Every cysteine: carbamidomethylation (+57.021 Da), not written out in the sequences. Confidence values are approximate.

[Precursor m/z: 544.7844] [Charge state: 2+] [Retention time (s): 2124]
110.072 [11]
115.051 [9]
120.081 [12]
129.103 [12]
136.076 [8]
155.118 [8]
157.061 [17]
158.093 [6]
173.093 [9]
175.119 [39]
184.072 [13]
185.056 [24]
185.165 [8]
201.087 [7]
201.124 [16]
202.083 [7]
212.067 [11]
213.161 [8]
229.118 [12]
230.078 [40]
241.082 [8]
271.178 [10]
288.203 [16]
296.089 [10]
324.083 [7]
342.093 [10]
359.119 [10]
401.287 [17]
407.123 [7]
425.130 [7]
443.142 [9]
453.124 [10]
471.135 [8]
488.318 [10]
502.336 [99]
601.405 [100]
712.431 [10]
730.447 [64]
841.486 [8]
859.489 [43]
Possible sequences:
1) NN(deam)EEVTLIR, moderate
2) N(deam)NEEVTLIR, very weak
The site of the modification is ambiguous.
Source protein: E3 ubiquitin-protein ligase HERC2 (HERC2, O95714)
Fragment ions, taking the likeliest candidate: 175.119 -> y1, 288.203 -> y2, 401.287 -> y3, 502.336 -> y4, 601.405 -> y5, 730.447 -> y6, 859.489 -> y7, 230.078 -> b2, 359.119 -> b3, 158.093 -> y1-NH3, 271.178 -> y2-NH3, 712.431 -> y6-H2O, 841.486 -> y7-H2O, 212.067 -> b2-H2O, 342.093 -> b3-NH3, 471.135 -> b4-NH3, 202.083 -> a2, 201.124 -> internal VT, 229.118 -> internal EV

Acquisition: Organism: Homo sapiens. The protease here was trypsin. Fragmentation mode: HCD.